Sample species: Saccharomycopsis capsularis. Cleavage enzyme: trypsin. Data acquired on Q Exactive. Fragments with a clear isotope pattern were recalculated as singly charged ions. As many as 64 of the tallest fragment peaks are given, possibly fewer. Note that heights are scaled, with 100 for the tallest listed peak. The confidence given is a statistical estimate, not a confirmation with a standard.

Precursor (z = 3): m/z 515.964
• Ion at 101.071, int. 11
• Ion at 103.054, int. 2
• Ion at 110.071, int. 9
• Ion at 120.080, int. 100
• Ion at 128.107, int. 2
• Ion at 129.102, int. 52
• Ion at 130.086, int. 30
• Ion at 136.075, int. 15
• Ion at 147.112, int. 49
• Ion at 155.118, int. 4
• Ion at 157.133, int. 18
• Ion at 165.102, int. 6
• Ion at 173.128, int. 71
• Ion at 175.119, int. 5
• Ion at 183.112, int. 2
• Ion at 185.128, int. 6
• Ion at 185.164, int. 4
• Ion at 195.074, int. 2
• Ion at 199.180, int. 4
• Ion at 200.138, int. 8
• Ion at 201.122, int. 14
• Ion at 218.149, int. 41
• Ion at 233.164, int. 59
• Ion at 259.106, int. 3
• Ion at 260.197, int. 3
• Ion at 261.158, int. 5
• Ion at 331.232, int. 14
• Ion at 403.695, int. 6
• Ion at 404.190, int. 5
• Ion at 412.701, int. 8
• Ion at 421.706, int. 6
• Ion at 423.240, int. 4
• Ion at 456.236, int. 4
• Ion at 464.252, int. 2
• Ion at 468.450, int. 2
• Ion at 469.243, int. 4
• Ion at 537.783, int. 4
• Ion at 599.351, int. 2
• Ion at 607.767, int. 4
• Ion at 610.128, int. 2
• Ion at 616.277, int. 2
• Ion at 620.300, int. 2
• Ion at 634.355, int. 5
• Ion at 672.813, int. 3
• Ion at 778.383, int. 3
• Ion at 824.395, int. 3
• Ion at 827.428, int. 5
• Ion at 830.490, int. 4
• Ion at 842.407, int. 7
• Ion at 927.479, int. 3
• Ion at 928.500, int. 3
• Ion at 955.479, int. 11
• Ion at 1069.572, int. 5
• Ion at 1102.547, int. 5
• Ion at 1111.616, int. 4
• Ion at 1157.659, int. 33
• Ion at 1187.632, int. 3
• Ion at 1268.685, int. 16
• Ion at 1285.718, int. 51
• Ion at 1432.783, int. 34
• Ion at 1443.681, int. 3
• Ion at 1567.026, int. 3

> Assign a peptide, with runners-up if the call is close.
1. IFQGNRPTTSILAK | 99%

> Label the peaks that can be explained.
101.071 -> imm. Q | 120.080 -> imm. F | 129.102 -> y1-H2O | 130.086 -> y1-NH3 | 147.112 -> y1 | 157.133 -> internal-LA-CO | 185.128 -> internal-LA | 200.138 -> y2-H2O | 201.122 -> y2-NH3 | 218.149 -> y2 | 233.164 -> a2 | 261.158 -> b2 | 331.232 -> y3 | 634.355 -> y12-H2O^2+ | 830.490 -> y8 | 1102.547 -> b10 | 1157.659 -> y11 | 1268.685 -> y12-NH3 | 1285.718 -> y12 | 1432.783 -> y13

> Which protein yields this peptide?
Glucose-6-phosphate isomerase (DASC09_046100, A0AAV5QQR8, Saccharomycopsis crataegensis), residues 469 to 482.

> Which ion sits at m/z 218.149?
m/z 218.149: y2, the last 2 residues (AK), charge 1+.

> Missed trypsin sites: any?
None present.